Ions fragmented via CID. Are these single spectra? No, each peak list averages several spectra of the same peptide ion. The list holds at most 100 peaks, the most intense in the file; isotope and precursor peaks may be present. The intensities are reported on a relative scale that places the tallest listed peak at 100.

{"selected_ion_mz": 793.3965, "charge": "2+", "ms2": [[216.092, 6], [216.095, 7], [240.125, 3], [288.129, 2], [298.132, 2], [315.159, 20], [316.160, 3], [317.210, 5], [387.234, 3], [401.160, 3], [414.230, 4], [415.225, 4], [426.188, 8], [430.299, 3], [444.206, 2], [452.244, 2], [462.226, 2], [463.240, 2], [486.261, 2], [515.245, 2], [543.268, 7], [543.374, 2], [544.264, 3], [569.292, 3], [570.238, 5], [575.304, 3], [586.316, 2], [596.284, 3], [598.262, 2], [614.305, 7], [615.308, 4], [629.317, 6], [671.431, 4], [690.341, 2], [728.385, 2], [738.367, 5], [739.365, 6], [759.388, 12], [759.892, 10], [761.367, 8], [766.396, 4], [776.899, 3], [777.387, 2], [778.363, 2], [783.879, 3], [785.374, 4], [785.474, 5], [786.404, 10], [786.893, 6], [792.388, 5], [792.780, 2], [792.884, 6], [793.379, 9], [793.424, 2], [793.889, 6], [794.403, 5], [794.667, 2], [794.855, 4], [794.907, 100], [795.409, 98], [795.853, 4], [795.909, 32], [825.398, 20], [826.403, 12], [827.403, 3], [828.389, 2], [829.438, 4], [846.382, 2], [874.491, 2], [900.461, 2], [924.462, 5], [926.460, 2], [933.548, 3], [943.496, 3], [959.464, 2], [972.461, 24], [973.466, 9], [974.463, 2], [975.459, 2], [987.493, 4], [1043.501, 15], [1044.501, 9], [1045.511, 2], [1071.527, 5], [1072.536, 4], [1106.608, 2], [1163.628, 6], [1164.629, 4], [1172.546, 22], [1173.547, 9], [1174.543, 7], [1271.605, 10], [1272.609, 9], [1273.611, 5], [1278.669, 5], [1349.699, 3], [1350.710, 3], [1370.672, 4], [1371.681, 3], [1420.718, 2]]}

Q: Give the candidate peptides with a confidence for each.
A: SQVVEAFSYLETGR, 99%

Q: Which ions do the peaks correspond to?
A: 972.461 -> y8, 1172.546 -> y10, 825.398 -> y7, 315.159 -> b3, 1043.501 -> y9, 826.403 -> y7 iso1, 1271.605 -> y11, 793.379 -> precursor++, 1044.501 -> y9 iso1, 1173.547 -> y10 iso1, 1272.609 -> y11 iso1, 973.466 -> y8 iso1, 761.367 -> b7, 216.095 -> b2, 1174.543 -> y10 iso2, 543.268 -> b5, 614.305 -> b6, 793.889 -> precursor++ iso1, 1273.611 -> y11 iso2, 794.403 -> precursor++ iso2, 738.367 -> y6, 615.308 -> b6 iso1, 414.230 -> b4, 1370.672 -> y12, 316.160 -> b3 iso1, 1371.681 -> y12 iso1, 575.304 -> y5, 827.403 -> y7 iso2, 544.264 -> b5 iso1, 975.459 -> y8 iso3, 586.316 -> a6, 462.226 -> y4, 974.463 -> y8 iso2, 1045.511 -> y9 iso2, 298.132 -> b3-NH3

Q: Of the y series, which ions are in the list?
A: y4, y5, y6, y7, y8, y9, y10, y11 and y12.

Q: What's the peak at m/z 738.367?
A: The peak at m/z 738.367 comes from y6, that is, the last 6 residues (YLETGR), charge 1+.

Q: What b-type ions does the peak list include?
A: b2, b3, b4, b5, b6 and b7.